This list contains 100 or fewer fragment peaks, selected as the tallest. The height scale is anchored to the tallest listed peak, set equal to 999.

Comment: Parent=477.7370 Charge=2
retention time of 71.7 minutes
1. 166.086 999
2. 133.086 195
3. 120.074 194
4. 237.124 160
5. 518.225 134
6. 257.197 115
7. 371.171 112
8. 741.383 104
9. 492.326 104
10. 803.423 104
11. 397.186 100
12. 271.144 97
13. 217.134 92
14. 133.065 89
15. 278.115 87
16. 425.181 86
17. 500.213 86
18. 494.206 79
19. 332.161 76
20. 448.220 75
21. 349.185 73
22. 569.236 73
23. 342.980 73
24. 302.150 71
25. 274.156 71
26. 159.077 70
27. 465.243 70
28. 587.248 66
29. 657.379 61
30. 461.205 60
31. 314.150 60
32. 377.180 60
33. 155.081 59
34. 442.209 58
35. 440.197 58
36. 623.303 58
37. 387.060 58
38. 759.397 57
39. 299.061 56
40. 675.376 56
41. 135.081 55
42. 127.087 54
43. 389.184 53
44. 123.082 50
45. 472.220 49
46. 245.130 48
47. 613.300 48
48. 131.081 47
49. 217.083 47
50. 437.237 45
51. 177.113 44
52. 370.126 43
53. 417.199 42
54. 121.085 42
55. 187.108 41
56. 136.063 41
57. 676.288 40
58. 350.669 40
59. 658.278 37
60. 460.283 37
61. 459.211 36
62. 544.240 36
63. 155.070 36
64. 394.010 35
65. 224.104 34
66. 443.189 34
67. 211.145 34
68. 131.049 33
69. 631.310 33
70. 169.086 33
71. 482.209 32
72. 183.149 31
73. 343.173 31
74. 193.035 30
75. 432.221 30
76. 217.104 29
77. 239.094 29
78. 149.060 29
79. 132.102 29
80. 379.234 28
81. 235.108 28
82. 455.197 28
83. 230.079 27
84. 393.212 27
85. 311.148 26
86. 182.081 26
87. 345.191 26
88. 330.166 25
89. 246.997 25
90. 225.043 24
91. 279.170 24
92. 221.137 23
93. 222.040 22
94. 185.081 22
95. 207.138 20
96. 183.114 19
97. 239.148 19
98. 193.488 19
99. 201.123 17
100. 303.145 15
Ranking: {"GPFSEISAF": "confident"}
Modifications: none | Error: +10.5 ppm | Backbone bonds with an ion: 7 of 8 | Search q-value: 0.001 | Organism: Homo sapiens | Measured neutral mass: 953.459 Da | Stretches of unproven order: G1-P2
Ion assignments:
m/z 127.087: a2
m/z 155.081: b2
m/z 166.086: y1
m/z 237.124: y2
m/z 274.156: a3
m/z 302.150: b3
m/z 314.150: int PFS-H2O
m/z 330.166: int SEI
m/z 332.161: int PFS
m/z 371.171: b4-H2O
m/z 389.184: b4
m/z 417.199: int SEIS
m/z 437.237: y4
m/z 461.205: int PFSE
m/z 500.213: b5-H2O
m/z 518.225: b5
m/z 613.300: b6-H2O
m/z 631.310: b6

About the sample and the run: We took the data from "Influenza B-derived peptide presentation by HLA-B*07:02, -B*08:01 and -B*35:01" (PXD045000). Sample source (organism): Homo sapiens. Experimental condition: strain: C1R.B*35:01; material: B-lymphoblastoid cells; genotype: transfected with HLA-B*35:01; treatment: uninfected; extract: HLA class I peptides immunopurified with W6/32 antibody; fraction: pool 2. Was there a digestion step? No, the peptides were measured without protease treatment. The mass spectrometer was Q Exactive.